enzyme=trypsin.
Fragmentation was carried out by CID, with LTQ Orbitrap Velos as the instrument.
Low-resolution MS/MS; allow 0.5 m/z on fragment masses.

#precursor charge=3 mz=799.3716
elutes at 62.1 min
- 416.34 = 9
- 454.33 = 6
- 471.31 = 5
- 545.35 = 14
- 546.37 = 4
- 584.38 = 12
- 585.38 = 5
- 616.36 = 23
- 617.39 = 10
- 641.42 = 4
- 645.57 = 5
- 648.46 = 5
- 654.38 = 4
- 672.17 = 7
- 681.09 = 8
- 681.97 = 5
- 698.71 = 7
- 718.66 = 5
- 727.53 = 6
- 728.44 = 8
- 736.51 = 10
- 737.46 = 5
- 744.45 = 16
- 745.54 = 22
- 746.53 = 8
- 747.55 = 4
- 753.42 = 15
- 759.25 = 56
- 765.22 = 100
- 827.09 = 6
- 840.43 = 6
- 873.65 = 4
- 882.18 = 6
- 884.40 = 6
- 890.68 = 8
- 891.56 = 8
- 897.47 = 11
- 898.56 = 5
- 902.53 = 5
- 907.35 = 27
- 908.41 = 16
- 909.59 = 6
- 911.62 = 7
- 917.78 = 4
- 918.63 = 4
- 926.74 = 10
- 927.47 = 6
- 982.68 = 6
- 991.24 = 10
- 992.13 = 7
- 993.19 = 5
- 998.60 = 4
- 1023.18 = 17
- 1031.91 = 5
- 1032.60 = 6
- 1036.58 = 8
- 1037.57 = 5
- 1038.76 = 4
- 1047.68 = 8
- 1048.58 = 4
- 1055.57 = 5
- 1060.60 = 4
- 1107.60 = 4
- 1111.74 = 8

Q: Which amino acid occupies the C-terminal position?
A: The residue is arginine (R).

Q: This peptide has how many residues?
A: 21 residues.

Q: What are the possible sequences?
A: RDQALGSC[Propionamide]SANDAEYQAELQR
Probability correct: 85%

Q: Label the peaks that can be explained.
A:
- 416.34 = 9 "y3"
- 454.33 = 6 "?"
- 471.31 = 5 "b4"
- 545.35 = 14 "y4"
- 546.37 = 4 "y4 isotope"
- 584.38 = 12 "b5"
- 585.38 = 5 "b5 isotope"
- 616.36 = 23 "y5"
- 617.39 = 10 "y5 isotope"
- 641.42 = 4 "b6"
- 645.57 = 5 "?"
- 648.46 = 5 "?"
- 654.38 = 4 "?"
- 672.17 = 7 "?"
- 681.09 = 8 "b13²⁺"
- 681.97 = 5 "?"
- 698.71 = 7 "?"
- 718.66 = 5 "?"
- 727.53 = 6 "?"
- 728.44 = 8 "b7"
- 736.51 = 10 "b14-H2O²⁺"
- 737.46 = 5 "?"
- 744.45 = 16 "y6"
- 745.54 = 22 "b14²⁺"
- 746.53 = 8 "?"
- 747.55 = 4 "?"
- 753.42 = 15 "?"
- 759.25 = 56 "?"
- 765.22 = 100 "?"
- 827.09 = 6 "?"
- 840.43 = 6 "?"
- 873.65 = 4 "?"
- 882.18 = 6 "?"
- 884.40 = 6 "?"
- 890.68 = 8 "?"
- 891.56 = 8 "?"
- 897.47 = 11 "?"
- 898.56 = 5 "?"
- 902.53 = 5 "b8"
- 907.35 = 27 "y16²⁺ or y7"
- 908.41 = 16 "?"
- 909.59 = 6 "?"
- 911.62 = 7 "?"
- 917.78 = 4 "?"
- 918.63 = 4 "?"
- 926.74 = 10 "b17²⁺"
- 927.47 = 6 "?"
- 982.68 = 6 "?"
- 991.24 = 10 "b18²⁺"
- 992.13 = 7 "?"
- 993.19 = 5 "?"
- 998.60 = 4 "?"
- 1023.18 = 17 "?"
- 1031.91 = 5 "?"
- 1032.60 = 6 "?"
- 1036.58 = 8 "y8"
- 1037.57 = 5 "y8 isotope"
- 1038.76 = 4 "?"
- 1047.68 = 8 "b19²⁺"
- 1048.58 = 4 "?"
- 1055.57 = 5 "?"
- 1060.60 = 4 "b10"
- 1107.60 = 4 "y9"
- 1111.74 = 8 "b20²⁺ or y20-H2O²⁺"

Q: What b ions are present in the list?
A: b4, b5, b6, b7, b8, b10, b13, b14, b17, b18 and b19.